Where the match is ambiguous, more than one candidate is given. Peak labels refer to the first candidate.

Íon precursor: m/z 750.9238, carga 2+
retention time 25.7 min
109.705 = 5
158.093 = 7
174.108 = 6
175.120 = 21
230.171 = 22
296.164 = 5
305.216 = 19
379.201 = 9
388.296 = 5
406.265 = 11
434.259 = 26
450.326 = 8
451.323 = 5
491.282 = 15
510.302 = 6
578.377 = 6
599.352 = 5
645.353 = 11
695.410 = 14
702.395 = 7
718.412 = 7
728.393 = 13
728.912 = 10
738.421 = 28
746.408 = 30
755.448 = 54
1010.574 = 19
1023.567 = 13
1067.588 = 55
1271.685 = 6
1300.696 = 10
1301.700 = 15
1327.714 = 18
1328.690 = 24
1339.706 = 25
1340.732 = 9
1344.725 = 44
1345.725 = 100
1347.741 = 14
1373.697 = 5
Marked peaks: 158.093 (y1-NH3); 175.120 (y1); 296.164 (int TPP); 305.216 (tag ion); 406.265 (a1); 434.259 (b1); 491.282 (b2); 645.353 (b4); 718.412 (a5); 728.393 (b5-H2O); 738.421 (y7-NH3); 746.408 (b5); 755.448 (y7); 1010.574 (y10); 1067.588 (y11)
Candidate: [TMTpro]-EGPGTPPTTLAR (confidence 90%)
Elemental formula: C59[13C]7H110N16[15N]2O21
Bond coverage: 5 of 11
Source protein: Membrane-associated phosphatidylinositol transfer protein 1 (Pitpnm1, O35954)
Location: 1218-1229
Organism: Mus musculus

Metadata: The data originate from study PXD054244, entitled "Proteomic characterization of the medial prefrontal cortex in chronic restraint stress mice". This one is from Mus musculus. Sample details: material: medial prefrontal cortex. Digestion of the proteins employed trypsin. What were the spectra measured on? Orbitrap Fusion Lumos.